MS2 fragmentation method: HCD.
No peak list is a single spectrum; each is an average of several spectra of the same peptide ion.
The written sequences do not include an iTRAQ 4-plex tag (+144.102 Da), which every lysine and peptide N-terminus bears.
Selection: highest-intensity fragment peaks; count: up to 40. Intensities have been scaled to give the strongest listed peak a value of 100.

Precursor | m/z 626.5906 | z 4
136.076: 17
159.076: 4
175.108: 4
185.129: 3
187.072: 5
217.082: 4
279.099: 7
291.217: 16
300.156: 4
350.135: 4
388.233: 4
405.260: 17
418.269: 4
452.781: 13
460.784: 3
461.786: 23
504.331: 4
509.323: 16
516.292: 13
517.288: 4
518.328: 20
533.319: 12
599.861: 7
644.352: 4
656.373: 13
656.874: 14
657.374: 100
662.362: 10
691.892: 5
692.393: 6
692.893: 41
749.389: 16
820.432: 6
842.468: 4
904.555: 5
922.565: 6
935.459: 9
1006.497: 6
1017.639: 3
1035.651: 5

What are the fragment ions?
291.217 (y1 +K) | 405.260 (y2 +N) | 533.319 (y3 +Q) | 662.362 (y4 +E) | 749.389 (y5 +S) | 820.432 (y6 +A) | 935.459 (y7 +D) | 1006.497 (y8 +A) | 418.269 (b5 2+) | 922.565 (b6 +S) | 461.786 (b6 2+) | 1035.651 (b7 +L) | 518.328 (b7 2+) | 599.861 (b8 2+ +Y) | 657.374 (b9 2+ +D) | 692.893 (b10 2+ +A) | 842.468 (b13 2+ +LAD) | 388.233 (y2-NH3) | 516.292 (y3-NH3) | 644.352 (y4-H2O) | 904.555 (b6-H2O) | 452.781 (b6-H2O 2+) | 1017.639 (b7-H2O) | 509.323 (b7-H2O 2+) | 159.076 (internal AS) | 185.129 (internal LA) | 187.072 (internal DA) | 217.082 (internal SE) | 279.099 (internal YD) | 300.156 (internal DAL) | 350.135 (internal YDA) | 136.076 (imm. Y) | 517.288 (y3-NH3 iso1)

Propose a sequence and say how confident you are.
KLASFSLYDALADASEQNK - confident

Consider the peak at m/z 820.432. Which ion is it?
Peak at m/z 820.432, assigned y6: the last 6 residues (ASEQNK), charge 1+.

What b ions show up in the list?
b5, b6, b7, b8, b9, b10 and b13.

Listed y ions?
y1, y2, y3, y4, y5, y6, y7 and y8.